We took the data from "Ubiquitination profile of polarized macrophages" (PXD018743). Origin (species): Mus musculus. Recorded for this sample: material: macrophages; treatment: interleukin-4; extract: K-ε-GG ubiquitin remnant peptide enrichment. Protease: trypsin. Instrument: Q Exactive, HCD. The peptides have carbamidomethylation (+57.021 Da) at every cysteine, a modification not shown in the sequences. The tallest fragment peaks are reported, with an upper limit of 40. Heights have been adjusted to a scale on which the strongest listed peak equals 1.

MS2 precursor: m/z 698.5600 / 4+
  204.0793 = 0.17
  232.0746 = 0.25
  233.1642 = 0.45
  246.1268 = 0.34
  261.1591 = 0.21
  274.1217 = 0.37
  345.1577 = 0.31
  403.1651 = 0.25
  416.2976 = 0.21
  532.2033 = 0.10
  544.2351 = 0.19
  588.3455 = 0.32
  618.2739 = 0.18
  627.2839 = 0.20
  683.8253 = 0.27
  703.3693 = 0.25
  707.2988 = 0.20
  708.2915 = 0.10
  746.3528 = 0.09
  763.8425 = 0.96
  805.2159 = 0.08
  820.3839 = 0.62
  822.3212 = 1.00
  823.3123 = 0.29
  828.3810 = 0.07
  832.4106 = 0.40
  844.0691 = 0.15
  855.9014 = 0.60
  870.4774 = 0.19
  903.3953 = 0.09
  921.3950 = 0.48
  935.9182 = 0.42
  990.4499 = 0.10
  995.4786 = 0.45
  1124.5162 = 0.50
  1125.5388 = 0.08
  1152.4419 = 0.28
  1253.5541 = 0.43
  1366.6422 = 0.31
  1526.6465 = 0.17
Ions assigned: 416.2976 [y3 +KLR] | 588.3455 [y5 +GD] | 703.3693 [y6 +D] | 832.4106 [y7 +E] | 995.4786 [y8 +Y] | 1124.5162 [y9 +E] | 1253.5541 [y10 +E] | 627.2839 [y10++] | 1366.6422 [y11 +L] | 683.8253 [y11++] | 763.8425 [y12++ +C] | 820.3839 [y13++ +I] | 855.9014 [y14++ +A] | 935.9182 [y15++ +C] | 544.2351 [b4] | 707.2988 [b5 +Y] | 822.3212 [b6 +D] | 921.3950 [b7 +V] | 618.2739 [y10-H2O++] | 532.2033 [b8-H2O++] | 204.0793 [CA-CO internal] | 232.0746 [CA internal] | 246.1268 [IC-CO internal] | 274.1217 [IC internal] | 345.1577 [CAI internal] | 403.1651 [CLE internal]
Interpretation: K(+114.04)GDEYDVCAICLEEYEDGDKLR [99%]
Modifications: a diglycine remnant of ubiquitin on K1
Mass error: -0.1 ppm
Backbone bonds with an ion: 15 of 21
Protein: E3 ubiquitin-protein ligase RNF13 (Rnf13, O54965)
Position in protein: 233-254
Order not fixed by the main ion series: K1-E4, G18-D19, K20-R22